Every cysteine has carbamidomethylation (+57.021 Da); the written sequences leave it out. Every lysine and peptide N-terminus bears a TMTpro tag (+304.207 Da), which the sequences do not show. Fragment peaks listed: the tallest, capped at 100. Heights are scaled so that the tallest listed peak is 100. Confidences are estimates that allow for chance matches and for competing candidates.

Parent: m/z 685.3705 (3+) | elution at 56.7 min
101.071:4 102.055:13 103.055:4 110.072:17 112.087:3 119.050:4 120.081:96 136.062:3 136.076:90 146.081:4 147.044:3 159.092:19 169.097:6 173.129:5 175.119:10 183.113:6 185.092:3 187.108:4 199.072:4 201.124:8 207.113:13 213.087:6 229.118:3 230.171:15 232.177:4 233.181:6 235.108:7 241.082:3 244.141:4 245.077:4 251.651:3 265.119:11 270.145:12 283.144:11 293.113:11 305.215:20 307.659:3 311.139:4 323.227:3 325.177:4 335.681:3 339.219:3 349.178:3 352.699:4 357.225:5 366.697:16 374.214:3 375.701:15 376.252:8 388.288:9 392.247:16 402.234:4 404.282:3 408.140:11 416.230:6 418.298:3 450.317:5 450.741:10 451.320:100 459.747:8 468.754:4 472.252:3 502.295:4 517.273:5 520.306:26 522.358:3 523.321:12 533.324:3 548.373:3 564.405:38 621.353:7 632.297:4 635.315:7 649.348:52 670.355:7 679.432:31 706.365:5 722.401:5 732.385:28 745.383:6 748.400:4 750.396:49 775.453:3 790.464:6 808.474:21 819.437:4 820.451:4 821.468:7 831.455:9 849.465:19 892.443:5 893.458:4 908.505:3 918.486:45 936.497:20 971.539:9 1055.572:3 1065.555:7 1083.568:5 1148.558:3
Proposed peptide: SQETVSFYEDLK
Confidence in the match: high, 99%
Runners-up: none
Bond coverage: 11 of 11
Protein: Multiple inositol polyphosphate phosphatase 1 (MINPP1, Q9UNW1)
Position in protein: 448-459
Protein's organism: Homo sapiens
Observed mass: 2053.090 Da
Fragment assignments: 101.071 (imm Q); 102.055 (imm E); 120.081 (imm F); 136.076 (imm Y); 169.097 (int VS-H2O); 173.129 (int TV-CO); 183.113 (int TV-H2O); 187.108 (int VS); 201.124 (int TV); 207.113 (int SF-CO); 229.118 (int DL); 235.108 (int SF); 245.077 (int ED); 265.119 (int YE-CO); 283.144 (int FY-CO); 293.113 (int YE); 305.215 (intact tag); 311.139 (int FY); 392.247 (b1); 408.140 (int YED); 451.320 (y1); 502.295 (b2-H2O); 520.306 (b2); 564.405 (y2); 621.353 (a3); 649.348 (b3); 679.432 (y3); 722.401 (a4); 732.385 (b4-H2O); 750.396 (b4); 790.464 (y4-H2O); 808.474 (y4); 821.468 (a5); 831.455 (b5-H2O); 849.465 (b5); 908.505 (a6); 918.486 (b6-H2O); 936.497 (b6); 971.539 (y5); 1055.572 (a7); 1065.555 (b7-H2O); 1083.568 (b7)

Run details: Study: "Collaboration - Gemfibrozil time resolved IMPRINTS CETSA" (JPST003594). The sample originates from Homo sapiens. The digesting enzyme was trypsin. Instrument = Q Exactive; fragmentation = HCD.